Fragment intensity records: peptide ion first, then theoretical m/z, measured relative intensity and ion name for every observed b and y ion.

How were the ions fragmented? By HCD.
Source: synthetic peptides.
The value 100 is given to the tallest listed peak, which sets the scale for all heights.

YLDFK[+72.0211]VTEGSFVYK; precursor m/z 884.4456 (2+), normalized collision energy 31
147.113; 41% = y1
277.155; 35% = b2
310.176; 48% = y2
392.182; 66% = b3
409.245; 11% = y3
539.250; 10% = b4
556.313; 19% = y4
615.324; 6% = y10 2+
643.345; 6% = y5
700.366; 40% = y6
739.366; 8% = b5
746.372; 2% = y12 2+
829.409; 18% = y7
838.435; 2% = b6
930.457; 100% = y8
939.482; 1% = b7
1029.525; 68% = y9
1212.578; 2% = b10
1229.641; 31% = y10
1376.710; 9% = y11
1491.737; 17% = y12
1604.821; 2% = y13

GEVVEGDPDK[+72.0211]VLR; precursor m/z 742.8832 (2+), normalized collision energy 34
175.119; 24% = y1
187.071; 23% = b2
286.140; 32% = b3
288.203; 4% = y2
385.208; 5% = b4
387.271; 3% = y3
400.237; 4% = y6 2+
587.388; 9% = y4
702.414; 3% = y5
799.467; 100% = y6
914.494; 6% = y7
971.516; 29% = y8
1100.558; 33% = y9
1199.627; 13% = y10
1298.695; 2% = y11

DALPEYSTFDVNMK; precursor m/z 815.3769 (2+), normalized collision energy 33
147.113; 28% = y1
187.071; 68% = b2
278.153; 13% = y2
300.155; 12% = b3
392.196; 34% = y3
491.265; 36% = y4
606.292; 23% = y5
665.803; 35% = y11 2+
753.360; 25% = y6
854.408; 26% = y7
941.440; 63% = y8
1104.503; 100% = y9
1233.546; 37% = y10
1330.598; 71% = y11